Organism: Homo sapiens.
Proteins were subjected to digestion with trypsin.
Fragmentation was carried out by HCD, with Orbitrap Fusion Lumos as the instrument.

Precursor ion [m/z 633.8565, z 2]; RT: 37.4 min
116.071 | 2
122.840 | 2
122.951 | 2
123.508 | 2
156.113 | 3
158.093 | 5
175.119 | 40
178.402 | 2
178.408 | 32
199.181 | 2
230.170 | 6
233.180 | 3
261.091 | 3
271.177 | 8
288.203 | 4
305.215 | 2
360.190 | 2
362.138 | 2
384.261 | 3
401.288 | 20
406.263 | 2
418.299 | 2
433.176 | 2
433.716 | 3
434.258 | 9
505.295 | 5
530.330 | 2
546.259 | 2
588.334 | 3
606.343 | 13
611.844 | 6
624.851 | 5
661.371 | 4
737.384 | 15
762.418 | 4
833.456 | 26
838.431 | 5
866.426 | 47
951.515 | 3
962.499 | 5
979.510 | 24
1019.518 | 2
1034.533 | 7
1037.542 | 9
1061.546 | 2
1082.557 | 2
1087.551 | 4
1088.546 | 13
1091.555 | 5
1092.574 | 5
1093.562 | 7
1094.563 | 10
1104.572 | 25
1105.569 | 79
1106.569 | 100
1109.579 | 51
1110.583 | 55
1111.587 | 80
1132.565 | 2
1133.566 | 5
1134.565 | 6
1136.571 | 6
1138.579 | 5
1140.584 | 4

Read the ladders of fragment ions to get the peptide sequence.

The precursor at m/z 633.8565, charge 2+, has a neutral mass of 1265.698 Da.

For the y series, read from the C-terminus and start from water plus a proton (19.018):
y1 175.119: +156.101 = R
y2 288.203: +113.084 = L/I
y3 401.288: +113.085 = L/I
y4 530.330: +129.042 = E
y5 661.371: +131.041 = M
y6 762.418: +101.047 = T
y7 833.456: +71.038 = A
The gap from the last y ion to the whole peptide (MH+) is 433.25, which corresponds to E with the terminal +304.21

From the N-terminus, the b series, with one proton (1.007) as its origin:
b1 434.258: +433.251 = E with the terminal +304.21
b2 505.295: +71.037 = A
b3 606.343: +101.048 = T
b4 737.384: +131.041 = M
b5 866.426: +129.042 = E
b6 979.510: +113.084 = L/I
Last b ion to MH+ minus water: 269.19 = a mass that would fit L/I + R

The matching peptide is (tmtpro)-EATMELLR; 1265.697 Da is its calculated mass. Note that the steps do not separate L from I.

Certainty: 99%
Assigned peaks: 158.09 [y1-NH3], 175.12 [y1], 271.18 [y2-NH3], 288.20 [y2], 305.22 [whole tag], 362.14 [TME internal], 384.26 [y3-NH3], 401.29 [y3], 406.26 [a1], 433.18 [ATME internal], 434.26 [b1], 505.30 [b2], 530.33 [y4], 588.33 [b3-H2O], 606.34 [b3], 624.85 [p-H2O^2], 661.37 [y5], 737.38 [b4], 762.42 [y6], 833.46 [y7], 838.43 [a5], 866.43 [b5], 951.52 [a6], 979.51 [b6]